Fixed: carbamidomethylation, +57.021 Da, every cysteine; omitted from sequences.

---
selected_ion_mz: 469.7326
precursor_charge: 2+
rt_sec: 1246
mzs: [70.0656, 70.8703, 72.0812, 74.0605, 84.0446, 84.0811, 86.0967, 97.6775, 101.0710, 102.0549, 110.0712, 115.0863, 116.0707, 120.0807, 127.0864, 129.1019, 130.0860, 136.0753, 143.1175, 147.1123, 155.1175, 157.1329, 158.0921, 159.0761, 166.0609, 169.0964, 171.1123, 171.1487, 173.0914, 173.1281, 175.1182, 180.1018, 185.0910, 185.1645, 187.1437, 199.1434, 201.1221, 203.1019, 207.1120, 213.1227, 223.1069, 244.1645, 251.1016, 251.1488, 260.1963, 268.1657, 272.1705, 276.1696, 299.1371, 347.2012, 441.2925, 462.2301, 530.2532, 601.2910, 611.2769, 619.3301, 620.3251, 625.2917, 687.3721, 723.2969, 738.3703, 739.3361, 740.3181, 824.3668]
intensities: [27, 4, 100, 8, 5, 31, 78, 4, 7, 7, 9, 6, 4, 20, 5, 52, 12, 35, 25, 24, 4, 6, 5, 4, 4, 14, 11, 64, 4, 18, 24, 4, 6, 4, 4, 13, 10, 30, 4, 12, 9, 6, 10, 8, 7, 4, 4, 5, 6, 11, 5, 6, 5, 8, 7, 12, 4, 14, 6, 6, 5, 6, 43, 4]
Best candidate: Q[Deamidated]AITDAYR, 65%; else none of these, 35%
Measured neutral mass: 937.451 Da
Ions assigned: 86.0967 is imm. L/I | 136.0753 is imm. Y | 175.1182 is y1 | 625.2917 is y5 | 601.2910 is b6 | 74.0605 is imm. T | 102.0549 is a1 | 530.2532 is b5 | 158.0921 is y1-17 | 738.3703 is y6 | 173.0914 is a2

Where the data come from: Digestion: trypsin. Acquisition details: instrument Q Exactive Plus, fragmentation HCD.